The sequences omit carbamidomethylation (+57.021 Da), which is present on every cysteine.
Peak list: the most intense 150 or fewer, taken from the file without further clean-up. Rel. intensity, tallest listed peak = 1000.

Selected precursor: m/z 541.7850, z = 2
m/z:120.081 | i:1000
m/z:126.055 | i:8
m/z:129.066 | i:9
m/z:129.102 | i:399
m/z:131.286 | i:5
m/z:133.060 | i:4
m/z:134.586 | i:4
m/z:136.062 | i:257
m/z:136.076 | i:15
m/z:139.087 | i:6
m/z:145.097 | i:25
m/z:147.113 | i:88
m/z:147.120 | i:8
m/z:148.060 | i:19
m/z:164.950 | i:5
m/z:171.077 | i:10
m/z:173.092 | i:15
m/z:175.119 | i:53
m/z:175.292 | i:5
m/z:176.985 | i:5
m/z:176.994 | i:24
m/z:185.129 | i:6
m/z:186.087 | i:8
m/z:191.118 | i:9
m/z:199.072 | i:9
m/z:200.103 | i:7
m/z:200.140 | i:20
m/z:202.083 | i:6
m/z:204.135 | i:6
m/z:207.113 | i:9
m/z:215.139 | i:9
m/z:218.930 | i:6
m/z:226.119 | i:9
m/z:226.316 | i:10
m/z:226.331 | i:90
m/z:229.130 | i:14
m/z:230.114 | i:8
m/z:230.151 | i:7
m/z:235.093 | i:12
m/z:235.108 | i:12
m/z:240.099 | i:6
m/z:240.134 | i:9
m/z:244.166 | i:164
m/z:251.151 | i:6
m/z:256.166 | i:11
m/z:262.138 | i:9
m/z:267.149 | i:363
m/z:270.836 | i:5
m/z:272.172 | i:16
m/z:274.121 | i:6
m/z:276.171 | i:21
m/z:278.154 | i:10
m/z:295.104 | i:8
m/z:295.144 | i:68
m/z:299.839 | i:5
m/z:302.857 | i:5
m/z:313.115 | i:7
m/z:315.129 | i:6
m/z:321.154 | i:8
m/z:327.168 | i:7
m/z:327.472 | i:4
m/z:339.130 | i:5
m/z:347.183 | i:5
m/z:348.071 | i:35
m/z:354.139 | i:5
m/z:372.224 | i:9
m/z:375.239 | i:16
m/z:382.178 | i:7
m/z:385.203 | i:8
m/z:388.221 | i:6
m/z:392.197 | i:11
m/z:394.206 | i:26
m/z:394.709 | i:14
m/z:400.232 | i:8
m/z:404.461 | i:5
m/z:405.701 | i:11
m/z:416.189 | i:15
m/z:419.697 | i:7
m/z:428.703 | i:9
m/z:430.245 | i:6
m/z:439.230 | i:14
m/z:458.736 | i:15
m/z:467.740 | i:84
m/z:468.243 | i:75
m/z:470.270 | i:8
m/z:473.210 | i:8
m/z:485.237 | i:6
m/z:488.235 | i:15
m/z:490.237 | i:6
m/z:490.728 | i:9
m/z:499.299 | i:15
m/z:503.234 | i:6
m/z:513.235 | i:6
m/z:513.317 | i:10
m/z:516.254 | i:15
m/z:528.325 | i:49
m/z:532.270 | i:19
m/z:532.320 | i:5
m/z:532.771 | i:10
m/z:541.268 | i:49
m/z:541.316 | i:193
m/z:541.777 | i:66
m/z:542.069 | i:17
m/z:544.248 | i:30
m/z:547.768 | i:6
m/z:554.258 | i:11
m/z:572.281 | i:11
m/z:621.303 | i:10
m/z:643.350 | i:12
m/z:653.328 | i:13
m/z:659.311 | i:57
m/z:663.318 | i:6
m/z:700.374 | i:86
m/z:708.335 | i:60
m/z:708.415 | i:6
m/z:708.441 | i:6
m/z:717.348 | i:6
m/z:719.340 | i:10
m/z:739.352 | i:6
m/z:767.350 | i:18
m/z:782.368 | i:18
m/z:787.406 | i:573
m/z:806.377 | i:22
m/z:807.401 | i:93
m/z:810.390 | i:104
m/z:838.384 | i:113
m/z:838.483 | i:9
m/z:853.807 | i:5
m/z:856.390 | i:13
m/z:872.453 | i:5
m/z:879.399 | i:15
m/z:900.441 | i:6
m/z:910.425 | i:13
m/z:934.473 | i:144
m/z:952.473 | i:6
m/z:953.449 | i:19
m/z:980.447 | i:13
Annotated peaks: 120.081 F immonium; 129.102 y1-H2O; 147.113 y1; 230.114 internal TQ; 276.171 b2; 278.154 y2; 375.239 b3; 392.197 y3; 394.206 b7-H2O^2+; 394.709 b7-H2O^2+ 13C; 503.234 y4-NH3; 621.303 y5; 708.335 y6; 787.406 b7-H2O; 807.401 y7
Candidates, best first:
  FKVSTQNMK, 99%
Mods: none
Precursor mass error: -3.3 ppm
Backbone bonds with an ion: 6 of 8
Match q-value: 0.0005
From protein: Abl-interactor 2 (Abi2, A0ABK0L5F0)
Position in protein: 159-167
Species: Rattus norvegicus
Neutral mass: 1081.555 Da
Order not fixed by the main ion series: F1-K2, T5-Q6
Apparently also in the isolation window: FFSGDRGAPK (2+, m/z 541.27): 244.166 y2; 295.144 b2; 372.224 y4; 382.178 b3; 528.325 y5; 643.350 y6; 700.374 y7; 767.350 b7; 838.384 b8; 934.473 y9

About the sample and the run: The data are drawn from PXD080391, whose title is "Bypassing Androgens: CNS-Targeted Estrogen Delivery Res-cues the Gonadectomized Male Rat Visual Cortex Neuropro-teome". Sample origin: Rattus norvegicus. Digestion: trypsin. Mass spectrometer used: Orbitrap Exploris 480.